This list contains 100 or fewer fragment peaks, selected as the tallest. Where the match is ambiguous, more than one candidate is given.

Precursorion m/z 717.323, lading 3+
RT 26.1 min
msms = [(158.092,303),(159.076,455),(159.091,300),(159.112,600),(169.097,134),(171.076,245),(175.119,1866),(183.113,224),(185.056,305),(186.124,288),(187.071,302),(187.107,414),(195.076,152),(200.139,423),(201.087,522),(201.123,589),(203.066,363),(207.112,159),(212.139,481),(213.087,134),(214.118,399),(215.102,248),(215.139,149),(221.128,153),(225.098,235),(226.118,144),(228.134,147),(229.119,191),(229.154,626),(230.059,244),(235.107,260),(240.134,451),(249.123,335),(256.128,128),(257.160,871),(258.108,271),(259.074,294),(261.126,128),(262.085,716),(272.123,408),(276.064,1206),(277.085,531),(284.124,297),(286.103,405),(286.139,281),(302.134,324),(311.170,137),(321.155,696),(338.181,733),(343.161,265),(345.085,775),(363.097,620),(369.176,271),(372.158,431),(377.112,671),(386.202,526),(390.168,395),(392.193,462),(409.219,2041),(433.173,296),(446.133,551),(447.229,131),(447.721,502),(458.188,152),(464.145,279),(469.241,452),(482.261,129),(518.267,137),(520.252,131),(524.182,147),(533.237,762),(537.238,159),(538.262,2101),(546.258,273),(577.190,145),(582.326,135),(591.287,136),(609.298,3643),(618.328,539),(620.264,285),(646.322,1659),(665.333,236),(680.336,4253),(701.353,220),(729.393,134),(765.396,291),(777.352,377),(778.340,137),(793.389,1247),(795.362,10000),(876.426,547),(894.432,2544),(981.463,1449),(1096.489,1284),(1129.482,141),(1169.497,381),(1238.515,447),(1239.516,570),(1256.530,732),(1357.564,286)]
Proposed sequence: [Carbamidomethyl]-AKEM[Oxidation]IFTC[Carbamidomethyl]DSVDAAEAYR [0.60]; alternatively AK[Carbamidomethyl]EM[Oxidation]IFTC[Carbamidomethyl]DSVDAAEAYR [0.10]
The site of the modification is ambiguous.
Neutral mass: 2148.947 Da
Peak assignments, assuming the first: 158.092 -> y1-NH3, 159.076 -> int. DA-CO, 159.112 -> int. SV-CO, 169.097 -> int. SV-H2O, 175.119 -> y1, 185.056 -> int. DS-H2O, 187.071 -> int. DA, 187.107 -> int. SV, 201.087 -> int. AE, 203.066 -> int. DS, 207.112 -> int. AY-CO, 215.102 -> int. VD, 221.128 -> int. FT-CO, 235.107 -> int. AY, 240.134 -> b2-NH3, 249.123 -> int. FT, 257.160 -> b2, 258.108 -> int. DAA, 259.074 -> int. EM[Oxidation]-H2O, 261.126 -> int. M[Oxidation]I, 262.085 -> int. TC[Carbamidomethyl], 272.123 -> int. AAE, 276.064 -> int. C[Carbamidomethyl]D, 277.085 -> int. EM[Oxidation], 284.124 -> int. DSV-H2O, 286.139 -> int. VDA, 302.134 -> int. DSV, 321.155 -> y2-NH3, 338.181 -> y2, 343.161 -> int. AAEA, 345.085 -> int. C[Carbamidomethyl]DS-H2O, 363.097 -> int. C[Carbamidomethyl]DS, 369.176 -> b3-NH3, 372.158 -> int. EM[Oxidation]I-H2O, 377.112 -> int. TC[Carbamidomethyl]D, 386.202 -> b3, 390.168 -> int. EM[Oxidation]I, 392.193 -> y3-NH3, 409.219 -> y3, 447.721 -> b7++, 464.145 -> int. TC[Carbamidomethyl]DS, 469.241 -> b4-CH4SO, 518.267 -> int. KEM[Oxidation]I, 520.252 -> y4-H2O, 524.182 -> int. FTC[Carbamidomethyl]D, 533.237 -> b4, 537.238 -> int. EM[Oxidation]IF, 538.262 -> y4, 582.326 -> b5-CH4SO, 591.287 -> y5-H2O, 609.298 -> y5, 618.328 -> a5, 646.322 -> b5, 680.336 -> y6, 729.393 -> b6-CH4SO, 765.396 -> a6, 777.352 -> y7-H2O, 778.340 -> y7-NH3, 793.389 -> b6, 795.362 -> y7, 876.426 -> b7-H2O, 894.432 -> b7, 981.463 -> y9, 1096.489 -> y10, 1169.497 -> b9, 1238.515 -> b10-H2O, 1239.516 -> b10-H2O iso1, 1256.530 -> b10, 1357.564 -> y12

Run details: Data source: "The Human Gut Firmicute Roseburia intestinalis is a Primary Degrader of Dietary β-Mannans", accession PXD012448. Origin (species): Roseburia intestinalis L1-82. Protein digestion was performed with trypsin. Acquisition: HCD on Q Exactive.